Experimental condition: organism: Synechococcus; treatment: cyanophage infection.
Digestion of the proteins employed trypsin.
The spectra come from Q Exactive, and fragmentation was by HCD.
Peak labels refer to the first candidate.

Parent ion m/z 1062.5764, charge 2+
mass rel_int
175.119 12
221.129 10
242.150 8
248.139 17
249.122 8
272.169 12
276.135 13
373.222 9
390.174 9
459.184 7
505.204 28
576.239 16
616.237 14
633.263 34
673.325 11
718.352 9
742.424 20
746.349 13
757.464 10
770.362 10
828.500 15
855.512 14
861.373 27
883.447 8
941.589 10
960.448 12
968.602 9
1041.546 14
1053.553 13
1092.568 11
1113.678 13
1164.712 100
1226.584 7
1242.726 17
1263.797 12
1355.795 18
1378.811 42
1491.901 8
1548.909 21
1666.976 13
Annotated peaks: [(175.119, "y1"), (272.169, "y2"), (373.222, "y3"), (742.424, "y8"), (855.512, "y9"), (968.602, "y10"), (1164.712, "y12"), (1263.797, "y13"), (1378.811, "y14"), (1491.901, "y15"), (1548.909, "y16"), (276.135, "b2"), (390.174, "b3"), (505.204, "b4"), (576.239, "b5"), (633.263, "b6"), (746.349, "b7"), (861.373, "b8"), (960.448, "b9"), (616.237, "b6-17"), (248.139, "a2"), (718.352, "a7"), (1053.553, "prec-18^2"), (242.150, "int. AGI")]
Peptide call: [+57.0215]-AFNDAGIDVPVILGGAALTPR
Chance of being right: 0.70
Observed mass: 2123.138 Da